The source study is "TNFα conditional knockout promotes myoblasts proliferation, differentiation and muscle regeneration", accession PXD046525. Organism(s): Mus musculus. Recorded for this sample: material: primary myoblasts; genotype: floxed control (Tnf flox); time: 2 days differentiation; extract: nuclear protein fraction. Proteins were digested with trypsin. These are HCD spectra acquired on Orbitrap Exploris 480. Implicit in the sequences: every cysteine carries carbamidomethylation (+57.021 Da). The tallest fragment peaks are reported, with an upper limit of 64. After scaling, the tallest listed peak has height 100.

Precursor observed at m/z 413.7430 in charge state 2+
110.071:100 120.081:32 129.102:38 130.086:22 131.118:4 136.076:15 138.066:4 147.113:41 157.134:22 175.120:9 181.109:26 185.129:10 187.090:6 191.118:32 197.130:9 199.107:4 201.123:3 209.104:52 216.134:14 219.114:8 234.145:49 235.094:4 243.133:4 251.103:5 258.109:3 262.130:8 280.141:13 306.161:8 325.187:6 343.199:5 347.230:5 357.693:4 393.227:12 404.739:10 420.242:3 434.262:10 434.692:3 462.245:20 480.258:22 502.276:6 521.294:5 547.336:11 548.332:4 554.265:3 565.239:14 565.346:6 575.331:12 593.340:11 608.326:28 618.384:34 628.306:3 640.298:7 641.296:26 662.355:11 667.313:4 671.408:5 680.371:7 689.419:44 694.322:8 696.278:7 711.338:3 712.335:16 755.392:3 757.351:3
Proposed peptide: HAALSLSK - almost certain
PTMs: none
Elemental formula: C36H63N11O11
Calculated monoisotopic mass: 825.4709 Da
Error: +0.7 ppm
Backbone bonds with an ion: 7 of 7
Source protein: Integrin-linked kinase-associated serine/threonine phosphatase 2C (Ilkap, Q8R0F6)
Protein positions: 251-258
Measured neutral mass: 825.471 Da
Order not fixed by the main ion series: none
Fragment annotation: 110.071 is immonium H, 129.102 is y1-H2O, 130.086 is y1-NH3, 147.113 is y1, 157.134 is int(AL-CO), 181.109 is a2, 185.129 is int(AL), 201.123 is int(LS), 209.104 is b2, 216.134 is y2-H2O, 234.145 is y2, 262.130 is b3-H2O, 280.141 is b3, 343.199 is int(AALS), 347.230 is y3, 393.227 is b4, 404.739 is p-H2O++, 434.262 is y4, 462.245 is b5-H2O, 480.258 is b5, 565.346 is a6, 575.331 is b6-H2O, 593.340 is b6, 618.384 is y6, 671.408 is y7-H2O, 680.371 is b7, 689.419 is y7